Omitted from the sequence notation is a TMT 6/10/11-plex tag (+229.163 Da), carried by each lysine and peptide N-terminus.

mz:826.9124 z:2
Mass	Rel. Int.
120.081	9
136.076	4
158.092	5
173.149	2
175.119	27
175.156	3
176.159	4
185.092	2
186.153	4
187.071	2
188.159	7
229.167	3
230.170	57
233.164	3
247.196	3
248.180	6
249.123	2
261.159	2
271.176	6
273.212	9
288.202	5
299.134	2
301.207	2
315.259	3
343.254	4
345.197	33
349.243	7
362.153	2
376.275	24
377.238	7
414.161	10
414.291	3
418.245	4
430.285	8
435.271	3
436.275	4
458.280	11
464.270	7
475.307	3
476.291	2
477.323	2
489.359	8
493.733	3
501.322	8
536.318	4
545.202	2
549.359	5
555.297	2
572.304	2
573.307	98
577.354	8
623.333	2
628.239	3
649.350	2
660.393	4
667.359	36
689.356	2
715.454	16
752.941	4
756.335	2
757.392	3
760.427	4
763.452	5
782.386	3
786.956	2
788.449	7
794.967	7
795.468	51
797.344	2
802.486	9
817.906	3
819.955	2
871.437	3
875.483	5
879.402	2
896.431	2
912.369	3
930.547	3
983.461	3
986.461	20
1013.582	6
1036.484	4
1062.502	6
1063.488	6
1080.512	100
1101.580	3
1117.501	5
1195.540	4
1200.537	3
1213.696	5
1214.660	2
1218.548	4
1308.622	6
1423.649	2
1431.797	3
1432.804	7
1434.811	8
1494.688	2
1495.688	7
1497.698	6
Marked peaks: y1 (175.119); y2 (288.202); y3 (435.271); y4 (536.318); y5 (667.359); y6 (782.386); y7 (896.431); y8 (983.461); y9 (1080.512); y10 (1195.540); y11 (1308.622); b1 (345.197); b2 (458.280); b3 (573.307); b5 (757.392); b6 (871.437); b7 (986.461); b8 (1117.501); b9 (1218.548); y1-NH3 (158.092); y2-NH3 (271.176); y3-NH3 (418.245); y5-H2O (649.350); y7-NH3 (879.402); y9-H2O (1062.502); y9-NH3 (1063.488); b3-H2O (555.297); b9-H2O (1200.537); a2 (430.285); p-H2O++ (817.906); int. PS (185.092); int. FL-CO (233.164); int. TF (249.123); int. FL (261.159); int. PSN (299.134); int. DPSN (414.161); int. PSNDM (545.202); imm. F (120.081); whole tag (230.170)
Peptide call: DLDPSNDMTFLR, high
Modified residues: only the fixed ones; Monoisotopic mass: 1651.8079 Da; Intensity explained: 60%; Backbone bonds with an ion: 11 of 11; Protein match: Dynein light chain roadblock (robl, Q7KMS3); Location: 60-71; Measured neutral mass: 1651.810 Da; Order taken from the database: none

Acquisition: Organism: Drosophila melanogaster. Experimental condition: run type: fraction series; strain: w1118; material: thorax (skeletal muscle), male; mixed conditions: age 1 week and 8 weeks; fraction: 10. The peptides come from proteins digested with trypsin. Mass spectrometer: Orbitrap Fusion. Fragmentation method: HCD.